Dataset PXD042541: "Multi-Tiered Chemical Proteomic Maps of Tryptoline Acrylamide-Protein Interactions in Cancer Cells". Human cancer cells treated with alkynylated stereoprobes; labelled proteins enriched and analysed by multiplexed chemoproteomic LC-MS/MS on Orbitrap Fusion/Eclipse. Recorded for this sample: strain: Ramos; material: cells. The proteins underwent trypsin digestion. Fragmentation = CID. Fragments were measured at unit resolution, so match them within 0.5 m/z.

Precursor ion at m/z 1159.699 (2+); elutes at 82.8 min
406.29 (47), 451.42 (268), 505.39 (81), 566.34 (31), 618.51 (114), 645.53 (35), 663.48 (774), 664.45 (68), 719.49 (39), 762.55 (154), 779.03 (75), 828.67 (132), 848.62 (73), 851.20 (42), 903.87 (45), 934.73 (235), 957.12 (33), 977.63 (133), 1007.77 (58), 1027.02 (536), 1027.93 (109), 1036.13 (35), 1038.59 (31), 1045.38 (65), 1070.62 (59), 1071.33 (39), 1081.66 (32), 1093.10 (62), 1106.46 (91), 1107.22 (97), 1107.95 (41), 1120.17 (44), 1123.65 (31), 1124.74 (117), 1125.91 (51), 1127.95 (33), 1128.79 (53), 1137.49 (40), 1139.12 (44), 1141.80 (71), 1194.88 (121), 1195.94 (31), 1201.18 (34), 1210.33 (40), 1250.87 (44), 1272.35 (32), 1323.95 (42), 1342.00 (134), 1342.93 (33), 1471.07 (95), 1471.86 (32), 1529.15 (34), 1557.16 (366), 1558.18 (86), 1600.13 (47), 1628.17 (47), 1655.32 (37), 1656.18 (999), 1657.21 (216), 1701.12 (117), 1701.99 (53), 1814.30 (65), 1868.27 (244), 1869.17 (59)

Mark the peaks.
y1 451.42, y2 566.34, y3 663.48, y4 762.55, y5 1194.88, y6 1342.00, y7 1471.07, y8 1600.13, y9 1701.12, y9^2+ 851.20, y10 1814.30, y11^2+ 957.12, b1 406.29, b2 505.39, b3 618.51, b4 719.49, b5 848.62, b6 977.63, b7 1124.74, b8 1557.16, b8^2+ 779.03, b9 1656.18, b9^2+ 828.67, b11 1868.27, b11^2+ 934.73, y3-H2O 645.53, y6-H2O 1323.95, a9 1628.17, y3 iso1 664.45, b7 iso1 1125.91, y5 iso1 1195.94, y6 iso1 1342.93, b8 iso1 1558.18, b9 iso1 1657.21, y9 iso1 1701.99, b11 iso1 1869.17

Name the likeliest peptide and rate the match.
* (tmtpro)-TVITEEFK(tmtpro)VPDK(tmtpro) [99%]

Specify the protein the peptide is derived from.
Far upstream element-binding protein 3 (FUBP3, Q96I24), residues 76 to 87.

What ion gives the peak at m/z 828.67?
The ion b9^2+ accounts for m/z 828.67: the first 9 residues (TVITEEFKV), charge 2+.

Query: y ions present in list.
y1, y2, y3, y4, y5, y6, y7, y8, y9, y10 and y11.